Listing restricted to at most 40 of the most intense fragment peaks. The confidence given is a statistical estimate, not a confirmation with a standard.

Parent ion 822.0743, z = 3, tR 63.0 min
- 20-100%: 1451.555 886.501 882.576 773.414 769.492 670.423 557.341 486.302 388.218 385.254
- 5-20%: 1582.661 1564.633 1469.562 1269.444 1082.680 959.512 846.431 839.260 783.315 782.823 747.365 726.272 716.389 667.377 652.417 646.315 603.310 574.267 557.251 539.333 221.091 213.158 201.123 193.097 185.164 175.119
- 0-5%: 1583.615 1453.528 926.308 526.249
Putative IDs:
#1 GYDDDSDASLDDISILVLATPIR [high, 99%]
PTMs: none
Formula: C106H170N26O41
Monoisotopic mass: 2463.2017 Da
Precursor error: -0.2 ppm
Backbone bonds with an ion: 13 of 22
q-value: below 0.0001
Precursor neutral mass: 2463.201 Da
Explained peaks: 175.119 y_1; 185.164 LV-CO internal; 193.097 a_2; 201.123 SL internal; 213.158 LV internal; 221.091 b_2; 385.254 y_3; 486.302 y_4; 539.333 y_5-H2O; 557.341 y_5; 652.417 y_6-H2O; 670.423 y_6; 769.492 y_7; 839.260 b_8; 882.576 y_8; 926.308 b_9; 1082.680 y_10; 1269.444 b_12; 1451.555 b_14-H2O; 1469.562 b_14; 1564.633 b_15-H2O; 1582.661 b_15

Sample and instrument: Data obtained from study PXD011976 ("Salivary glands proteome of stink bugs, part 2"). The biological material was derived from Nezara viridula. Recorded for this sample: material: salivary glands; sex and stage: mature female; extract: soluble protein extract, trypsin digest. The digest was prepared with trypsin. MS used: Q Exactive Plus.